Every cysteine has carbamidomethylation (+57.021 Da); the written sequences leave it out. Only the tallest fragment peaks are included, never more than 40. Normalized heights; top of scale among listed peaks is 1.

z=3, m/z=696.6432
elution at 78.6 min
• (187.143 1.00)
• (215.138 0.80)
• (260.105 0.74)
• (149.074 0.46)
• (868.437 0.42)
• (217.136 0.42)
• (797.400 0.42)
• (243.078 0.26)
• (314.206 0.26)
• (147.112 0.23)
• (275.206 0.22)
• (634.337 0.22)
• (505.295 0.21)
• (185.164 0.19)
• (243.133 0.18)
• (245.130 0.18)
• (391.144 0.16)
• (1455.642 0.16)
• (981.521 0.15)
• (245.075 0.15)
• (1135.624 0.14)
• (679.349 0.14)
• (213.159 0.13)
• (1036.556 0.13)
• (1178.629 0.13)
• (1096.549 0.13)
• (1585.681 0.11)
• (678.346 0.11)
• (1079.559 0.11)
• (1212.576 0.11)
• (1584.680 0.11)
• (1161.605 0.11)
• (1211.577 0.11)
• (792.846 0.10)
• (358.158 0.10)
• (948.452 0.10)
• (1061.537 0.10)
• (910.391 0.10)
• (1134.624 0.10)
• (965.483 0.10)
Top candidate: MQMLEDEDDLAYETEKK
Probability: 0.99
Mods: none; Precursor mass error: +0.1 ppm; Share of listed intensity explained: 44%; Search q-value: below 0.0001; Order taken from the database: M1-Q2, D6-E7, T14-E15
Assignments:
147.112	y1
243.078	b2-NH3
260.105	b2
275.206	y2
358.158	internal LED
391.144	b3
505.295	y4
634.337	y5
792.846	y13^2+
797.400	y6
868.437	y7
981.521	y8
1096.549	y9
1211.577	y10
1212.576	y10 isotope
1455.642	y12
1584.680	y13
1585.681	y13 isotope

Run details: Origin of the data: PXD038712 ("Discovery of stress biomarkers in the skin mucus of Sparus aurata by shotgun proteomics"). The sample comes from Sparus aurata. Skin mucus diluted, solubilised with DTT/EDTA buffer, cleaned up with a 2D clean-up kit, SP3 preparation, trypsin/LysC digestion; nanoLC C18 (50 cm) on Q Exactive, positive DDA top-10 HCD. Digestion protease: trypsin. For these measurements the instrument was Q Exactive.